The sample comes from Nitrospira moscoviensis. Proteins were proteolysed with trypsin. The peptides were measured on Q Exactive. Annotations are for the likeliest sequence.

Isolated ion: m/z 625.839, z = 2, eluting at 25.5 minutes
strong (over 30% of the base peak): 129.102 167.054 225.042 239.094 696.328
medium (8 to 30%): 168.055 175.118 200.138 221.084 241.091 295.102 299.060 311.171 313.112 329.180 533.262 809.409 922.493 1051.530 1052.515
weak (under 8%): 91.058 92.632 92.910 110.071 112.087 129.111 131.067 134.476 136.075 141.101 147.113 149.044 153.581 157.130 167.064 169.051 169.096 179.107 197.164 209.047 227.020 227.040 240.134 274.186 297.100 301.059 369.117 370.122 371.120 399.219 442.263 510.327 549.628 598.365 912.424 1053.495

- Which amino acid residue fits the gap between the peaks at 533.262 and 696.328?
  A residue mass of 163.063, that of tyrosine (Y), matches the observed gap of 163.066.

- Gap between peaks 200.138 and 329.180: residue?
  With a residue mass of 129.043, glutamine (Q) with deamidation matches the gap of 129.042.

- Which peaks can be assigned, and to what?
  112.087 = imm R-NH3, 129.111 = imm R, 136.075 = imm Y, 175.118 = y(1), 200.138 = b(2), 311.171 = b(3)-H2O, 329.180 = b(3), 442.263 = b(4), 533.262 = y(5), 696.328 = y(6), 809.409 = y(7), 922.493 = y(8), 1051.530 = y(9)

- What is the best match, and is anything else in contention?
  AKQ[Deamidated]LLYSEAAR (almost certain, 99%)

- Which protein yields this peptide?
  Chaperonin GroEL (groEL, A0A0K2G9S5), residues 2 to 12.

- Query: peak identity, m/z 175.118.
  m/z 175.118 corresponds to y(1), i.e. the last residue (R), charge 1+.